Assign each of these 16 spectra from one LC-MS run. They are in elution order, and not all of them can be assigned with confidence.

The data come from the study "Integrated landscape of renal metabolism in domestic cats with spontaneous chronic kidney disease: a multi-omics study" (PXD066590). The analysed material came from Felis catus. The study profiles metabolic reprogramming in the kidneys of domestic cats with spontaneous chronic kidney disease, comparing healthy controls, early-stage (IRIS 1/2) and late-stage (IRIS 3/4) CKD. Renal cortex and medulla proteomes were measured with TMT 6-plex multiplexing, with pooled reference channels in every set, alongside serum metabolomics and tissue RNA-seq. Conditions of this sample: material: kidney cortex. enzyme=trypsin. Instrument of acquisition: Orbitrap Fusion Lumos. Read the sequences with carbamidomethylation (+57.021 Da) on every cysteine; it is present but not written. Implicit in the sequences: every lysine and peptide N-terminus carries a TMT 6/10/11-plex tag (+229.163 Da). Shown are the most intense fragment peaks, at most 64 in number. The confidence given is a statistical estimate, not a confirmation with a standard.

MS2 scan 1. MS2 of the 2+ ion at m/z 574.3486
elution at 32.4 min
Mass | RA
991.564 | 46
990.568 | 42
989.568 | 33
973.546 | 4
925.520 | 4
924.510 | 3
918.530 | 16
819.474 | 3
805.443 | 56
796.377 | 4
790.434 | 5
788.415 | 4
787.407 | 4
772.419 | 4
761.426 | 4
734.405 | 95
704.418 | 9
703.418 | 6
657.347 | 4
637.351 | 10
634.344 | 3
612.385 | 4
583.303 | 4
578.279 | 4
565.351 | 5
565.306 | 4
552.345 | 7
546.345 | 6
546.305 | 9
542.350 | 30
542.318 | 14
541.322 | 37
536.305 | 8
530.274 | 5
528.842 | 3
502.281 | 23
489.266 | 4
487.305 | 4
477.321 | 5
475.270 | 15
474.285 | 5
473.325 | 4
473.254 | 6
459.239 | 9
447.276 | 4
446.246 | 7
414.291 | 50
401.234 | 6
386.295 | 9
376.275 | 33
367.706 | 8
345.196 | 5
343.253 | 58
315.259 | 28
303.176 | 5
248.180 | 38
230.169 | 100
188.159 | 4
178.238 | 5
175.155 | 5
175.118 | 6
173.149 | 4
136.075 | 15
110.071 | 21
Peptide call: LAQFRQR
How sure: 70%
Observed mass: 1146.683 Da
Annotation: y1 = 175.12, y2 = 303.18, y5 = 734.41, y5++ = 367.71, y6 = 805.44, b1 = 343.25, b2 = 414.29, b3 = 542.35, y6-NH3 = 788.42, a1 = 315.26, a2 = 386.30, intact tag = 230.17

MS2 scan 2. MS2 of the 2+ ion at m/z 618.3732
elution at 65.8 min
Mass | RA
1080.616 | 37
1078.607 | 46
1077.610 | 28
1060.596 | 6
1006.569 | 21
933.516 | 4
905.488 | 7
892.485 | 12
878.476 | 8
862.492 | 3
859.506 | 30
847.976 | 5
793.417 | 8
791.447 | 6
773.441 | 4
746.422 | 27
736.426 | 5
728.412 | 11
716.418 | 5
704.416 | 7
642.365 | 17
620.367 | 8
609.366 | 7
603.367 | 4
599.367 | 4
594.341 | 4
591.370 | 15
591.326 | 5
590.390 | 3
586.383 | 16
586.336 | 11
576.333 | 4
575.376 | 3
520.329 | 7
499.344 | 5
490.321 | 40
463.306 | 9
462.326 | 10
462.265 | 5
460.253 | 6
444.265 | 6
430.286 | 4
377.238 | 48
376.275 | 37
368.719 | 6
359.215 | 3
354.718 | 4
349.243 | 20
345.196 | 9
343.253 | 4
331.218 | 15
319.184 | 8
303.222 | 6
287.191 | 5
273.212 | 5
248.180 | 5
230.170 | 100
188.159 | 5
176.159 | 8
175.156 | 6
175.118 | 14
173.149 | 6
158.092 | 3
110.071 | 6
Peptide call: FLEPGSK
How sure: 95%
Chemical formula: C52[13C]8H96N10[15N]2O15
Explained intensity: 47%
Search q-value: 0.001
Protein match: glutathione transferase (GSTA4, A0ABI7YEF1)
Observed mass: 1234.732 Da
Order not fixed by the main ion series: E3-P4
Annotation: y1 = 376.28, y2 = 463.31, y3 = 520.33, y5 = 746.42, y6 = 859.51, b1 = 377.24, b2 = 490.32, b4 = 716.42, b5 = 773.44, y4-H2O = 599.37, y5-H2O = 728.41, a1 = 349.24, a2 = 462.33, a3 = 591.37, parent-H2O++ = 609.37, intact tag = 230.17

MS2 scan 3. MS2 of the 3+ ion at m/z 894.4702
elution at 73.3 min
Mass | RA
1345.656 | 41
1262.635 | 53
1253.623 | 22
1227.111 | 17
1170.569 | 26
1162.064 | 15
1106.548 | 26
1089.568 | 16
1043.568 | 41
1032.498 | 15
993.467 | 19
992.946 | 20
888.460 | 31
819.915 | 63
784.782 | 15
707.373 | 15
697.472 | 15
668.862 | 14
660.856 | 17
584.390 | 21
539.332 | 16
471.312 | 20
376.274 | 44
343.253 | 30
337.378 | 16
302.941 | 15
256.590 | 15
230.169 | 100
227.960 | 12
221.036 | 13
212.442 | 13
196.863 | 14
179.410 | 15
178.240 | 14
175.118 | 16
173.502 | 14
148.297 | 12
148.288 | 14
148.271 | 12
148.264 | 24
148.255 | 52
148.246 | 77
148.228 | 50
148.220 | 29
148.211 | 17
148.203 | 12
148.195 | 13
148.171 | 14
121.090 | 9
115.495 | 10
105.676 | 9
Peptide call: LQLLCGEHRPENEEELEK
How sure: 90%
Chemical formula: C109[13C]8H191N29[15N]2O38S
Explained intensity: 37%
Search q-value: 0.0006
Observed mass: 2680.389 Da
Order not fixed by the main ion series: C5-E7, H8-R9, P10-E15, L16-E17
Annotation: y1 = 376.27, y9 = 1345.66, y11++ = 819.92, y14++ = 992.95, b1 = 343.25, b2 = 471.31, b3 = 584.39, b4 = 697.47, b7 = 1043.57, b9++ = 668.86, b15++ = 1032.50, parent-H2O+++ = 888.46, intact tag = 230.17

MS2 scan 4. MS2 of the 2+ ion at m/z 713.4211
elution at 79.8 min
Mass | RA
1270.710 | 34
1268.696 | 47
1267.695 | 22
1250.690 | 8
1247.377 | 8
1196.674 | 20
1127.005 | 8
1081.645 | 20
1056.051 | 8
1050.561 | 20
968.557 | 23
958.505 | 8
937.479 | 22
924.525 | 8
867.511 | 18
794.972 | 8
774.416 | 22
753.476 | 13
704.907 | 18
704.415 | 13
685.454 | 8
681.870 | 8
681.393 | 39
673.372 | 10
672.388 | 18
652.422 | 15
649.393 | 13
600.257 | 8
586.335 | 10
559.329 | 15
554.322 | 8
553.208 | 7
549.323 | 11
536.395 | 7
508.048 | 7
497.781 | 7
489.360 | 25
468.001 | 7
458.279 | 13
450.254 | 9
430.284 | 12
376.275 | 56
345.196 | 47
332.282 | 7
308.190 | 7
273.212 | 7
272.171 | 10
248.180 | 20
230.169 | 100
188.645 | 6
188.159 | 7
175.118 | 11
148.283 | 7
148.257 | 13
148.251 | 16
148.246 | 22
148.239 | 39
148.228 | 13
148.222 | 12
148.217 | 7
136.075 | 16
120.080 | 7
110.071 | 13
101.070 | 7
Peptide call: DLTNTYLK
How sure: 99%
Chemical formula: C59[13C]8H110N12[15N]2O19
Explained intensity: 45%
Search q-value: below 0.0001
Protein match: Glycylpeptide N-tetradecanoyltransferase (NMT2, A0ABI7XHE7)
Observed mass: 1424.828 Da
Order not fixed by the main ion series: none
Annotation: y1 = 376.28, y2 = 489.36, y3 = 652.42, y4 = 753.48, y5 = 867.51, y6 = 968.56, y7 = 1081.65, b1 = 345.20, b2 = 458.28, b3 = 559.33, b4 = 673.37, b5 = 774.42, b6 = 937.48, b7 = 1050.56, a2 = 430.28, parent-H2O++ = 704.42, parent-NH3++ = 704.91, immonium Y = 136.08, intact tag = 230.17

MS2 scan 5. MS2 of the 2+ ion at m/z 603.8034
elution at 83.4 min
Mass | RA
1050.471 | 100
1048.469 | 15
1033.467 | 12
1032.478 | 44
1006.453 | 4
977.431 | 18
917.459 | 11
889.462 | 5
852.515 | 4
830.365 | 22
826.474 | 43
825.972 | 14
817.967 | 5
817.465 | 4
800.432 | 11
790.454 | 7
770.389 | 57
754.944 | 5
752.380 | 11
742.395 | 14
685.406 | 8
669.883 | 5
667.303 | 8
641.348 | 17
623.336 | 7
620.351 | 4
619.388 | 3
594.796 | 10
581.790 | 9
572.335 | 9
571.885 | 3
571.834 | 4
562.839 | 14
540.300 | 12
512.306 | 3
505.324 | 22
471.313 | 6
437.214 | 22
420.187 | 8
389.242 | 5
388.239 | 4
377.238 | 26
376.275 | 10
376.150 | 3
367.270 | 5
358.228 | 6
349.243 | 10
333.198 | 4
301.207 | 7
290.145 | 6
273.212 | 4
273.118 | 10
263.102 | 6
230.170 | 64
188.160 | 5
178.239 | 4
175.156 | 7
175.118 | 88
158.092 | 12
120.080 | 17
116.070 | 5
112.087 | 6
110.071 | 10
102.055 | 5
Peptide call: FYTEFDR
How sure: 99%
Chemical formula: C54[13C]4H80N11[15N]O16
Explained intensity: 55%
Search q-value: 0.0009
Protein match: renin (REN, A0ABI7Z074)
Observed mass: 1205.592 Da
Order not fixed by the main ion series: none
Annotation: y1 = 175.12, y2 = 290.15, y3 = 437.21, y5 = 667.30, y6 = 830.37, b1 = 377.24, b2 = 540.30, b3 = 641.35, b4 = 770.39, b5 = 917.46, b6 = 1032.48, y1-NH3 = 158.09, y2-NH3 = 273.12, y3-NH3 = 420.19, b3-H2O = 623.34, b4-H2O = 752.38, a1 = 349.24, a2 = 512.31, a4 = 742.40, a5 = 889.46, parent-H2O++ = 594.80, int. FD = 263.10, immonium E = 102.06, immonium R-NH3 = 112.09, immonium F = 120.08, intact tag = 230.17

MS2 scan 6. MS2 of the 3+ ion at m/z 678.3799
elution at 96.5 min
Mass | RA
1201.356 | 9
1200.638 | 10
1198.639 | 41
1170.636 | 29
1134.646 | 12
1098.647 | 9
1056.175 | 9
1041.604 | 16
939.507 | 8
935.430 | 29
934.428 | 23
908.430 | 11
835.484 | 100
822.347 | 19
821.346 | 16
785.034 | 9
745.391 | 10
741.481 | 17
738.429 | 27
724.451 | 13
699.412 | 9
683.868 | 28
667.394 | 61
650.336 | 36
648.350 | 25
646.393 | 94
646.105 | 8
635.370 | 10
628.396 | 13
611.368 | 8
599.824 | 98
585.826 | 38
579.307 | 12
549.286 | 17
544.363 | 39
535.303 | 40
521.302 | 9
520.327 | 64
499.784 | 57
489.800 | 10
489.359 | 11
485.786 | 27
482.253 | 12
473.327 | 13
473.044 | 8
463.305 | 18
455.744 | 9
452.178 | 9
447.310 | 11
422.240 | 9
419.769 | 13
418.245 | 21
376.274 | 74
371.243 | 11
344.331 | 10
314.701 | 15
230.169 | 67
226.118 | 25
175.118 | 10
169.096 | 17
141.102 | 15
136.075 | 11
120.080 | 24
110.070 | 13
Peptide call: RIELPCAEPAFGSK
How sure: 99%
Chemical formula: C85[13C]8H151N21[15N]2O25S
Explained intensity: 56%
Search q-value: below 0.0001
Protein match: Helicase ATP-binding domain-containing protein (DHX32, A0ABI7WZS1)
Observed mass: 2032.118 Da
Order not fixed by the main ion series: R1-E3
Annotation: y1 = 376.27, y2 = 463.31, y3 = 520.33, y4 = 667.39, y5 = 738.43, y6 = 835.48, y6++ = 418.25, b3 = 628.40, b3++ = 314.70, b4 = 741.48, b4++ = 371.24, b5++ = 419.77, b6++ = 499.78, b7++ = 535.30, b8 = 1198.64, b8++ = 599.82, b9++ = 648.35, b10++ = 683.87, b3-NH3 = 611.37, b4-NH3 = 724.45, int. PA-CO = 141.10, int. PA = 169.10, immonium F = 120.08, intact tag = 230.17

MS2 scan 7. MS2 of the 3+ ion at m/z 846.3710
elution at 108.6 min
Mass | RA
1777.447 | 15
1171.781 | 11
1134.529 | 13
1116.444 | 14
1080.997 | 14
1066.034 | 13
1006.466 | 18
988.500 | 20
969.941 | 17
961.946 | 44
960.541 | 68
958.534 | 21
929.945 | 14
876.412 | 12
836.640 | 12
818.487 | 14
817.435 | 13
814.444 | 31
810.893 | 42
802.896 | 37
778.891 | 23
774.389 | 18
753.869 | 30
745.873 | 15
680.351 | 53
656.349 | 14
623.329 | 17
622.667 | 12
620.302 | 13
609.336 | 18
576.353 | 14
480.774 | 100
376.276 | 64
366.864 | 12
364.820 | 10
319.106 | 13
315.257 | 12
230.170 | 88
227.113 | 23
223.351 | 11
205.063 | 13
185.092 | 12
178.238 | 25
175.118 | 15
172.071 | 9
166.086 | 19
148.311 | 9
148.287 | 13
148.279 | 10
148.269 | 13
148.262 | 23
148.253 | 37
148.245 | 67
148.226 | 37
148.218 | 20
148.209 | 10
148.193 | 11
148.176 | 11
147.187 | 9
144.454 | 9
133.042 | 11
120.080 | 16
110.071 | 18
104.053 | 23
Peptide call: EEKDPGMGGMGGM[+15.9949]GGGMGGGM[+15.9949]F
How sure: 35%
Close rivals: EEKDPGMGGMGGM[+15.9949]GGGM[+15.9949]GGGMF, 35%; EEKDPGMGGM[+15.9949]GGMGGGMGGGM[+15.9949]F, 10%; EEKDPGMGGM[+15.9949]GGMGGGM[+15.9949]GGGMF, 10%
Same sequence; the site is what is uncertain.
Protein match: 60 kDa heat shock protein, mitochondrial (A0ABI7YC12)
Observed mass: 2536.091 Da
Annotation, assuming the first: y1 = 166.09, b4 = 960.54, b4++ = 480.77, b7++ = 623.33, b9++ = 680.35, b10++ = 745.87, b11++ = 774.39, b12++ = 802.90, b13++ = 876.41, b16++ = 961.95, int. GGG = 172.07, int. GGM[+15.9949]G = 319.11, immonium M = 104.05, immonium F = 120.08, intact tag = 230.17

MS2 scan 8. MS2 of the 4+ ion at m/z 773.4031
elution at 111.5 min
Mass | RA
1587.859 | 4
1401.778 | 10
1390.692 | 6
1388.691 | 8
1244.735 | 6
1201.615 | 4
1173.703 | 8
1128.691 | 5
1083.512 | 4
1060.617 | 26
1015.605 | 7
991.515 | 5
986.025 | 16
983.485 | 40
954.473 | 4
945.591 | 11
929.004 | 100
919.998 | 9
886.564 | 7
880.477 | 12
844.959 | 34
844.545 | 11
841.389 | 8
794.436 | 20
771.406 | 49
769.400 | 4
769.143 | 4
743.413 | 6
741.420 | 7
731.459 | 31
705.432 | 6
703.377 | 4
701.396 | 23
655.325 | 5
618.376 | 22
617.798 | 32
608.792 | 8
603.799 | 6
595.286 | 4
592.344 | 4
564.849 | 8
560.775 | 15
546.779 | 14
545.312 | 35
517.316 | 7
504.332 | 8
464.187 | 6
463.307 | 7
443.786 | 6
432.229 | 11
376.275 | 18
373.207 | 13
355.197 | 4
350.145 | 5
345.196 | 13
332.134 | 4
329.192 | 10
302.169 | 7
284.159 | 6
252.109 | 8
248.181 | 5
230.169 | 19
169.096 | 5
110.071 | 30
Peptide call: DSLPEPDHNPATWGSELELSKPGR
How sure: 99%
Chemical formula: C130[13C]8H214N34[15N]2O44
Explained intensity: 68%
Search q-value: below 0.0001
Protein match: Caspase recruitment domain-containing protein (MAVS, A0ABI8AKZ1)
Observed mass: 3089.583 Da
Order not fixed by the main ion series: P4-E5, P6-D7, G14-E16, L19-K21, P22-R24
Annotation: y3 = 329.19, y6 = 886.56, y6++ = 443.79, y7 = 1015.61, y8 = 1128.69, y8++ = 564.85, y11 = 1401.78, y11++ = 701.40, y12 = 1587.86, y12++ = 794.44, y13++ = 844.96, y14++ = 880.48, y15++ = 929.00, y16++ = 986.03, y17+++ = 703.38, b1 = 345.20, b2 = 432.23, b3 = 545.31, b5 = 771.41, b7 = 983.49, b8++ = 560.78, b9++ = 617.80, y15-H2O++ = 920.00, b9-H2O++ = 608.79, a3 = 517.32, a5 = 743.41, parent-NH3++++ = 769.14, int. PA = 169.10, int. HN = 252.11, int. PDH = 350.15, int. PDHN = 464.19, immonium H = 110.07, intact tag = 230.17, parent-NH3++++ isotope = 769.40

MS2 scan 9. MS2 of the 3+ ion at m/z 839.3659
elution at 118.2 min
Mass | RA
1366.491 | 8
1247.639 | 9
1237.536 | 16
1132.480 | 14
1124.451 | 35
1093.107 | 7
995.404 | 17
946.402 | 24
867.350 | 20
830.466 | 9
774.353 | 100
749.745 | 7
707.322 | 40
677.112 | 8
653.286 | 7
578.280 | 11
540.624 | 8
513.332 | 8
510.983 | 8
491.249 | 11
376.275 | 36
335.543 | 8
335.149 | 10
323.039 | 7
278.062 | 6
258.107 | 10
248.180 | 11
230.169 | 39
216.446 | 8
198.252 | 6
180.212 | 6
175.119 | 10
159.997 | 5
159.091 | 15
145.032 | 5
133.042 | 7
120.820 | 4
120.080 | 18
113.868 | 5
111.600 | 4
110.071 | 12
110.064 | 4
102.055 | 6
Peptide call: TCSECQELFWGDPNVECR
How sure: 99%
Chemical formula: C102[13C]4H159N28[15N]O36S3
Explained intensity: 66%
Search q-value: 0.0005
Protein match: Laminin subunit beta 1 (LAMB1, A0ABI7X5Y1)
Observed mass: 2515.076 Da
Order not fixed by the main ion series: T1-C2, G11-D12, P13-E16
Annotation: y1 = 175.12, y2 = 335.15, y6 = 774.35, y8 = 946.40, y9 = 1132.48, b2 = 491.25, b3 = 578.28, b4 = 707.32, b5 = 867.35, b6 = 995.40, b7 = 1124.45, b8 = 1237.54, int. QE = 258.11, immonium E = 102.06, immonium F = 120.08, immonium C(cam) = 133.04, immonium W = 159.09, intact tag = 230.17

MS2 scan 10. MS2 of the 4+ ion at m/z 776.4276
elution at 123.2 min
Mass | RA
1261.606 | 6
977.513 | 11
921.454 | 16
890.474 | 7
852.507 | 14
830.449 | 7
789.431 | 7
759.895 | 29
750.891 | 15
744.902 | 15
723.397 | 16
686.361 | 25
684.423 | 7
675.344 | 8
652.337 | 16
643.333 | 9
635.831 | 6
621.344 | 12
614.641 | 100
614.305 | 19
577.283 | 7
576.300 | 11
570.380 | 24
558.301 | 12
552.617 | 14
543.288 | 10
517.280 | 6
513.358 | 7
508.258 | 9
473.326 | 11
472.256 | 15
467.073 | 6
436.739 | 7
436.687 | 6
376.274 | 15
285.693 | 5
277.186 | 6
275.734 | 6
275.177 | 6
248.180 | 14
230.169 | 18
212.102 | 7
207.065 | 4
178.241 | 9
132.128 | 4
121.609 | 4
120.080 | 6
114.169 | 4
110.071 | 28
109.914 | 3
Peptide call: YDIPATAATAASPTPNPVPSVPANPPK
How sure: 90%
Chemical formula: C135[13C]8H226N32[15N]2O42
Explained intensity: 21%
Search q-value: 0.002
Protein match: Fibronectin type-III domain-containing protein (HCFC1, A0ABI7VWJ8)
Observed mass: 3101.681 Da
Order not fixed by the main ion series: Y1-D2, P4-A5, A7-V21, P22-A23
Annotation: y1 = 376.27, y2 = 473.33, y3 = 570.38, y3++ = 285.69, y4 = 684.42, y6 = 852.51, b2 = 508.26, b3 = 621.34, b5 = 789.43, b6 = 890.47, intact tag = 230.17

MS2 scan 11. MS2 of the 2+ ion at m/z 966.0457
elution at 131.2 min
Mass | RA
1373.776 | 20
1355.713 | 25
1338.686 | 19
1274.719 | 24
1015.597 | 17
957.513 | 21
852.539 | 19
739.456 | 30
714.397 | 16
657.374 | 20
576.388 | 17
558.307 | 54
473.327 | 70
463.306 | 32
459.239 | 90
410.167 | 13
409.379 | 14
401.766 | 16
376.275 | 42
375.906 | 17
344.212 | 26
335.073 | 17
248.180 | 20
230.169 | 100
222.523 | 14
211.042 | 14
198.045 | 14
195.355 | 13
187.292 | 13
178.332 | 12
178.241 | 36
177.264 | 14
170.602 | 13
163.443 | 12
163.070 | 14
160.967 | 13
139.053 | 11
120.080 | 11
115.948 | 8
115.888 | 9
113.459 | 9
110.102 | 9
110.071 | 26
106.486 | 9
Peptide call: NDVVGTTYLYLSK
How sure: 99%
Chemical formula: C83[13C]8H145N17[15N]2O26
Explained intensity: 54%
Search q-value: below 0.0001
Protein match: C2 domain-containing protein (MYOF, A0ABI7XJ63)
Observed mass: 1930.077 Da
Order not fixed by the main ion series: none
Annotation: y1 = 376.28, y2 = 463.31, y3 = 576.39, y4 = 739.46, y5 = 852.54, y6 = 1015.60, y9 = 1274.72, y10 = 1373.78, b1 = 344.21, b2 = 459.24, b3 = 558.31, b4 = 657.37, b5 = 714.40, b10 = 1355.71, b10-NH3 = 1338.69, intact tag = 230.17

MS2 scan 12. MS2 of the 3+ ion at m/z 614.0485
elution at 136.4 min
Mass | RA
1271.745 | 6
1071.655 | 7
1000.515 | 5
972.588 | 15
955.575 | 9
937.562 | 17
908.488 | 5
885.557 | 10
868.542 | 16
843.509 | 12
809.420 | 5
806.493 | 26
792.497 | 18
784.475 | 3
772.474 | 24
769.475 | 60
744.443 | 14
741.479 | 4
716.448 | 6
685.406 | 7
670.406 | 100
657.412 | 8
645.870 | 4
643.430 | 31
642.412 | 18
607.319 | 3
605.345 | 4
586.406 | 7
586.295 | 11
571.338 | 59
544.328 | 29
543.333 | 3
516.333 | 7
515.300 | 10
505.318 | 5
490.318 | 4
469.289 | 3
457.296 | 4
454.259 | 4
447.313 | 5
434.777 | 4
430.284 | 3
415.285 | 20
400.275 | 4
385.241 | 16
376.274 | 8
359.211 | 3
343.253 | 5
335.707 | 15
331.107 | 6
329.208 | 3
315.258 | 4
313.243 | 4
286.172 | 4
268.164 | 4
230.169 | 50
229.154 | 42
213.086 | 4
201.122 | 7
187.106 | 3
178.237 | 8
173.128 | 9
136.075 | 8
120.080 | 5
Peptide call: LGGNVVVSLEGKPL
How sure: 99%
Chemical formula: C78[13C]8H148N18[15N]2O23
Explained intensity: 73%
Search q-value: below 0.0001
Protein match: ADF-H domain-containing protein (CFL2, A0ABI7WY90)
Observed mass: 1839.124 Da
Order not fixed by the main ion series: P13-L14
Annotation: y2 = 229.15, y3 = 586.41, y4 = 643.43, y5 = 772.47, y6 = 885.56, y7 = 972.59, y8 = 1071.66, b1 = 343.25, b2 = 400.28, b3 = 457.30, b4 = 571.34, b5 = 670.41, b6 = 769.48, b7 = 868.54, b8 = 955.58, b12++ = 806.49, b8-H2O = 937.56, a1 = 315.26, a5 = 642.41, a6 = 741.48, int. SL-CO = 173.13, int. VS = 187.11, int. SL = 201.12, int. VVVS = 385.24, int. GK = 415.29, int. EGK = 544.33, int. LEGK = 657.41, intact tag = 230.17

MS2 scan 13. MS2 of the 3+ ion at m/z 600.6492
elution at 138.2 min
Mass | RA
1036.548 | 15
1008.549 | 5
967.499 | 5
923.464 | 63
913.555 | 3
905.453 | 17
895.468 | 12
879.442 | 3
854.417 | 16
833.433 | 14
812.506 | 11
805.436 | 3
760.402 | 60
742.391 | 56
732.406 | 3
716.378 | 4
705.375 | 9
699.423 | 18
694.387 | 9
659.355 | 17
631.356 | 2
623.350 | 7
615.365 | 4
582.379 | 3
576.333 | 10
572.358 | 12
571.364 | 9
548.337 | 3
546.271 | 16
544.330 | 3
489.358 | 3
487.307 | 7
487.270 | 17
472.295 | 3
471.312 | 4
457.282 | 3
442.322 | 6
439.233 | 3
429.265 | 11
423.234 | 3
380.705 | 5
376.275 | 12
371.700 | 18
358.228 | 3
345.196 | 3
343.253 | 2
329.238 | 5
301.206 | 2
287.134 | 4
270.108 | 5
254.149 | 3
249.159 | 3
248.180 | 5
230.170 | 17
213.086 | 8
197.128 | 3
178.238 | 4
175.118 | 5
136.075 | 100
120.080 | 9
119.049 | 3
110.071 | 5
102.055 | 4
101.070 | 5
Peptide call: AQFEQLCASLFTR
How sure: 90%
Chemical formula: C77[13C]4H127N20[15N]O23S
Explained intensity: 19%
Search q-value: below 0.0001
Protein match: Heat shock protein family A (Hsp70) member 4 like (HSPA4L, A0ABI7XGG8)
Observed mass: 1798.926 Da
Order not fixed by the main ion series: S9-L10, F11-T12
Annotation: y1 = 175.12, y3 = 423.23, y5 = 623.35, y6 = 694.39, y7 = 854.42, y8 = 967.50, b1 = 301.21, b2 = 429.27, b3 = 576.33, b4 = 705.38, b5 = 833.43, a3 = 548.34, a5 = 805.44, immonium Q = 101.07, immonium E = 102.06, immonium F = 120.08, intact tag = 230.17

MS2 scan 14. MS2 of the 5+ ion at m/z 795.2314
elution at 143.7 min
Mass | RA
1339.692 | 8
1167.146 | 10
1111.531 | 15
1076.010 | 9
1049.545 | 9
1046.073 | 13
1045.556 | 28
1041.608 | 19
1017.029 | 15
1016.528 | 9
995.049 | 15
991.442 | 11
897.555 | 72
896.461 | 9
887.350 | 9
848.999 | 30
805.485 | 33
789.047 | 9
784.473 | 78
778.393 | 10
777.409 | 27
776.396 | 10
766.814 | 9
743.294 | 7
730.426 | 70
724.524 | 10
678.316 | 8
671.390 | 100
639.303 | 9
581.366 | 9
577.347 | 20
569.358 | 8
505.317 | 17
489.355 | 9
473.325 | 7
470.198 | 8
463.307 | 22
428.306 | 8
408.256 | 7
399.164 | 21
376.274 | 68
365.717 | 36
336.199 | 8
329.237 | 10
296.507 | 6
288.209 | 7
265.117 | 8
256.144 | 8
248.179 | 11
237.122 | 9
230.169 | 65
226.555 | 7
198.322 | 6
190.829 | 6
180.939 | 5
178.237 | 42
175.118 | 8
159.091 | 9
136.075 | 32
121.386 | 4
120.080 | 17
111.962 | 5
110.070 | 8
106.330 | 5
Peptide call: VVQDLIPWDAGTDSGVTYESPNKPTIPQEK
How sure: 90%
Chemical formula: C170[13C]12H286N39[15N]3O56
Explained intensity: 61%
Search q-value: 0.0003
Protein match: Spondin-1 (SPON1, A0ABI7XIF1)
Observed mass: 3971.121 Da
Order not fixed by the main ion series: Q3-D4, P7-D13, S14-T17, Y18-E19, P21-K23, P24-I26, P27-Q28
Annotation: y1 = 376.27, y2 = 505.32, y4 = 730.43, y4++ = 365.72, y7 = 1041.61, y10++ = 805.49, y11++ = 849.00, y13++ = 995.05, y17++ = 1167.15, b1 = 329.24, b2 = 428.31, b4 = 671.39, b5 = 784.47, b6 = 897.56, int. TY-CO = 237.12, int. TY = 265.12, int. PWD = 399.16, int. PWDA = 470.20, int. PNK = 569.36, immonium Y = 136.08, immonium W = 159.09, intact tag = 230.17

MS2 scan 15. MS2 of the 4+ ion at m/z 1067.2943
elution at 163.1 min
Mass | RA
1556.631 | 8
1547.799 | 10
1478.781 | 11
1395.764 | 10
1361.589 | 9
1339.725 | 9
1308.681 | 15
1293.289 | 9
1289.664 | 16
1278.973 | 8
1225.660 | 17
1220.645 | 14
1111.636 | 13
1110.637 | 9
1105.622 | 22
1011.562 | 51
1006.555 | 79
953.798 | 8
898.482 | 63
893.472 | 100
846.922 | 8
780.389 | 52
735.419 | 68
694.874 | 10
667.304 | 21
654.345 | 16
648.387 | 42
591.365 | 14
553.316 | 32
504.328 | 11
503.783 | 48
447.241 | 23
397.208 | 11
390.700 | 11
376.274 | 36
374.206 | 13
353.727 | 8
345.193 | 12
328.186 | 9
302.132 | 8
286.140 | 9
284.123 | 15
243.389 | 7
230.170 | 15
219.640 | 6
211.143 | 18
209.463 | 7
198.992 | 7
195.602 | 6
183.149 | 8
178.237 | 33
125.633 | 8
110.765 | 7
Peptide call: YNCLLLVDSVASLCGTPIYMDQQGIDVLYSGSQK
How sure: 90%
Chemical formula: C182[13C]8H303N43[15N]2O59S3
Explained intensity: 68%
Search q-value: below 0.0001
Protein match: Alanine--glyoxylate aminotransferase (AGXT, P41689)
Observed mass: 4265.148 Da
Order not fixed by the main ion series: Y1-C3, S9-Q23, G24-I25
Annotation: y1 = 376.27, y2 = 504.33, y3 = 591.37, y4 = 648.39, y5 = 735.42, y6 = 898.48, y7 = 1011.56, y8 = 1110.64, y9 = 1225.66, y11 = 1395.76, b3 = 667.30, b4 = 780.39, b5 = 893.47, b6 = 1006.56, b7 = 1105.62, b8 = 1220.65, b9-H2O = 1289.66, b12-NH3 = 1547.80, int. PI-CO = 183.15, int. PI = 211.14, int. VDS-H2O = 284.12, int. GID = 286.14, int. VDS = 302.13, int. LVD = 328.19, int. PIY = 374.21, intact tag = 230.17

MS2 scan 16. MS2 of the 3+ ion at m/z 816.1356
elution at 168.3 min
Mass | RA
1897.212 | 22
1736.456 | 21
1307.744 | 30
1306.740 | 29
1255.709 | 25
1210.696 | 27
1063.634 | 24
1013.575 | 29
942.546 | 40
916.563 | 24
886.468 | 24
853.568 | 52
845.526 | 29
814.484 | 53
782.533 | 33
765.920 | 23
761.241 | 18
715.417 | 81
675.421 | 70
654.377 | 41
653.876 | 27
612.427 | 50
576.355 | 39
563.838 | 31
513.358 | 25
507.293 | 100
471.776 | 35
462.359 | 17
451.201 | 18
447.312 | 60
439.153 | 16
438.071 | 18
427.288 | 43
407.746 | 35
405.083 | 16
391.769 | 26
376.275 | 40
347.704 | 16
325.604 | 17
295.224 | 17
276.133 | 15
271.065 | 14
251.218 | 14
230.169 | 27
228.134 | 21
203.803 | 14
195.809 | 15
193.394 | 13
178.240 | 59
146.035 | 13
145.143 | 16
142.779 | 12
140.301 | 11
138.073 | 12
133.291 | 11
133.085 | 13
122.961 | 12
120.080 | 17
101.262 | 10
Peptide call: SGELVVQALEQFAAVVEAK
How sure: 99%
Chemical formula: C105[13C]8H186N24[15N]2O33
Explained intensity: 34%
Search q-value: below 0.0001
Protein match: Very long-chain specific acyl-CoA dehydrogenase, mitochondrial (ACADVL, A0ABI7XNW4)
Observed mass: 2445.385 Da
Order not fixed by the main ion series: S1-V5, L9-E10, A14-V15
Annotation: y1 = 376.28, y2 = 447.31, y3 = 576.36, y4 = 675.42, y6 = 845.53, y7 = 916.56, y8 = 1063.63, b5 = 715.42, b6 = 814.48, b7 = 942.55, b8 = 1013.58, b10 = 1255.71, immonium F = 120.08, intact tag = 230.17